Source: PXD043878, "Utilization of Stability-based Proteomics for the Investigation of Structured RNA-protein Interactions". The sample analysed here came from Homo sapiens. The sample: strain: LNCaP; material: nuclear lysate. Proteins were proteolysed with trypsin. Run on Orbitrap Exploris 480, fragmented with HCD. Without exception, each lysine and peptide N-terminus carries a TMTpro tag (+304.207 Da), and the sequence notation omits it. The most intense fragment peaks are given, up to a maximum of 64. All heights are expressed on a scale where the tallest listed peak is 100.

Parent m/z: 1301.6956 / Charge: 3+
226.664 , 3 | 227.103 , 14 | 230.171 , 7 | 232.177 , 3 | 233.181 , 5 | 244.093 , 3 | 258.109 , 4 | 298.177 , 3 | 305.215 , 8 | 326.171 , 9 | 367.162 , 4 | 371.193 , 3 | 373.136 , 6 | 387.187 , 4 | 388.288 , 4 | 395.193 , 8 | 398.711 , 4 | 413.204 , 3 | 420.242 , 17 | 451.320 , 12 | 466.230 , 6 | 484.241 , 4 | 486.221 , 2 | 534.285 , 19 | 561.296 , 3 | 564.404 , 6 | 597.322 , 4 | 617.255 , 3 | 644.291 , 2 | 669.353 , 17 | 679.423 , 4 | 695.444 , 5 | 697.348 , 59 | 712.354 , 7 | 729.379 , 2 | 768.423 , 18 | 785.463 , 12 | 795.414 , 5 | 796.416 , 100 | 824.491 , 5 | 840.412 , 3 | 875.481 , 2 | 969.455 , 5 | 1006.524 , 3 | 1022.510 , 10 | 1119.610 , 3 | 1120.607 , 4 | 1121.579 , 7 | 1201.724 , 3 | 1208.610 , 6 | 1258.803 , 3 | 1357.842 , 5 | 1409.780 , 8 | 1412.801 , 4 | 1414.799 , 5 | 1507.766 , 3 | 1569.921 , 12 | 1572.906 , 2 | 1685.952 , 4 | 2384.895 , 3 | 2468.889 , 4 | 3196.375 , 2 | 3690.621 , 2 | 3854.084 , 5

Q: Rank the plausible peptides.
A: DNYVPEVSALDQEIIEVDPDTKEMLK
Match probability: 99%
Close rivals: none close

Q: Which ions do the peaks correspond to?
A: 227.103 -> PE internal | 244.093 -> DQ internal | 258.109 -> QE internal | 305.215 -> tag ion | 326.171 -> VPE internal | 371.193 -> QEI internal | 373.136 -> DQE internal | 387.187 -> EVSA internal | 413.204 -> PEVS internal | 420.242 -> b1 | 451.320 -> y1 | 484.241 -> PEVSA internal | 486.221 -> LDQE internal | 534.285 -> b2 | 564.404 -> y2 | 597.322 -> PEVSAL internal | 669.353 -> a3 | 679.423 -> y6²⁺ | 695.444 -> y3 | 697.348 -> b3 | 768.423 -> a4 | 785.463 -> y8²⁺ | 796.416 -> b4 | 824.491 -> y4 | 875.481 -> PDTKE internal | 1006.524 -> PDTKEM internal | 1022.510 -> b6 | 1121.579 -> b7 | 1208.610 -> b8 | 1357.842 -> y6 | 1507.766 -> b11 | 1569.921 -> y8

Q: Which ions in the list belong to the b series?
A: b1, b2, b3, b4, b6, b7, b8 and b11.

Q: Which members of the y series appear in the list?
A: y1, y2, y3, y4, y6 and y8.

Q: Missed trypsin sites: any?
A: No cut occurred after K22, so the count is 1.